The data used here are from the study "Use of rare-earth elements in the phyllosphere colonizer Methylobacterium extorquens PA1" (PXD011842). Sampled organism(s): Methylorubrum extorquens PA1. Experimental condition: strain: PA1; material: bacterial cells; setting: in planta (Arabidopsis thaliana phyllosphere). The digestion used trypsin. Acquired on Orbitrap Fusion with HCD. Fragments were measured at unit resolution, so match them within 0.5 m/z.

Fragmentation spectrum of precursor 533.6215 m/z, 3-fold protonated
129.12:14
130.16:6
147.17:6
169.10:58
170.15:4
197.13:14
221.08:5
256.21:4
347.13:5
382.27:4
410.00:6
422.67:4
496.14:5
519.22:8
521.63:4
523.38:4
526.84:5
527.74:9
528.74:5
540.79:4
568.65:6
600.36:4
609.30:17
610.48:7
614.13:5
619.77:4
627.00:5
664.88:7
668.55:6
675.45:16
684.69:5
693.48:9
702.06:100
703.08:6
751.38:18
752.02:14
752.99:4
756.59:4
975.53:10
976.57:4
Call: PVGQGGKGNEGVTATVK
Conf.: 0.99
PTMs: none; Elemental formula: C67H115N21O24; Calculated monoisotopic mass: 1597.8424 Da; Explained intensity: 69%; Bond coverage: 9 of 16; Neutral mass: 1597.843 Da; Order not fixed by the main ion series: G3-Q4, G8-E10, G11-V12, T13-A14, T15-V16
Peak labels:
- y1-H2O, 129.12
- y1, 147.17
- a2, 169.10
- b2, 197.13
- y3, 347.13
- b4, 382.27
- b6, 496.14
- y5, 519.22
- precursor-H2O+++, 527.74
- b12++, 540.79
- y13++, 609.30
- b14++, 627.00
- y7, 675.45
- y15++, 702.06
- y16++, 751.38
- y10, 975.53
- y10 13C, 976.57